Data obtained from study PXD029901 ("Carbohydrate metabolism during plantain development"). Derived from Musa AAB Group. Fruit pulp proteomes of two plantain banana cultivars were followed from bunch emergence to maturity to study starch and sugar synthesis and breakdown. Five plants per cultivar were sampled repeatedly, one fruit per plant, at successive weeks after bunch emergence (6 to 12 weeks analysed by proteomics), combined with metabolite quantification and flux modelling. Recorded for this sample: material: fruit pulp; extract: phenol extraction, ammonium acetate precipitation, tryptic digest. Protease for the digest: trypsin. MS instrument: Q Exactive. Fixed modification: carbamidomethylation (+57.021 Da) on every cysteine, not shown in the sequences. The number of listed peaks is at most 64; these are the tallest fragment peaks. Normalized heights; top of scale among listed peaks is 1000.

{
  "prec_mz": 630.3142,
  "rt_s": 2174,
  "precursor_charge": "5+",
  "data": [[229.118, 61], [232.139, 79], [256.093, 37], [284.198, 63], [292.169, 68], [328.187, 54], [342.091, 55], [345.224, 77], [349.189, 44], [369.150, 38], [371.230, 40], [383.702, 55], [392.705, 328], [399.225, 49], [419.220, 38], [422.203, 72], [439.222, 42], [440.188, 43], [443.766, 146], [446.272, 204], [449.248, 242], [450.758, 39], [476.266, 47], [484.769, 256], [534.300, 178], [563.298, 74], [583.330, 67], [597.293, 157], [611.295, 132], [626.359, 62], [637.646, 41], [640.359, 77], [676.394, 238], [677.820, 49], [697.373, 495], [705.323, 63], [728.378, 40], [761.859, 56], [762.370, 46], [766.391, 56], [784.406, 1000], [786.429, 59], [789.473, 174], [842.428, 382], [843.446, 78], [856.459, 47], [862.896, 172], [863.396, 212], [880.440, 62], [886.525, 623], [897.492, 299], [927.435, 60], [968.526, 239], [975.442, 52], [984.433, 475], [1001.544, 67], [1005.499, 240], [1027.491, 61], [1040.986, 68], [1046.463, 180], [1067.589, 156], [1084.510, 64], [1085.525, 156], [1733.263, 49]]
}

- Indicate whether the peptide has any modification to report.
  No modifications to list.

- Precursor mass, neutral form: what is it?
  3146.535 Da, where the mass equals 5 times (m/z − 1.00728).

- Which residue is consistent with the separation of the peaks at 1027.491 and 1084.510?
  Measured gap 57.019 versus residue mass 57.021: a match to glycine (G).

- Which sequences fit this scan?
  GSDHLRDVFGHMGLSDQDIVALSGGHTLGR
Estimated confidence: confident, 99%
Next best: none

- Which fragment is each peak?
  229.118	internal DI
232.139	y2
284.198	internal IVA
292.169	y5^2
328.187	internal DIV
345.224	y3
349.189	y7^2
371.230	internal VALS
383.702	y8-18^2
392.705	y8^2
399.225	internal DIVA
446.272	y4
449.248	y9^2
484.769	y10^2
534.300	y11^2
583.330	y5
611.295	b11^2
640.359	y6
697.373	y7
705.323	b13^2
761.859	b14^2
766.391	y8-18
784.406	y8
862.896	b16^2
863.396	b8-17
880.440	b8
897.492	y9
968.526	y10
975.442	b18-18^2
984.433	b18^2
1027.491	b9
1040.986	b19^2
1067.589	y11
1084.510	b10

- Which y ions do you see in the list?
  y2, y3, y4, y5, y6, y7, y8, y9, y10 and y11.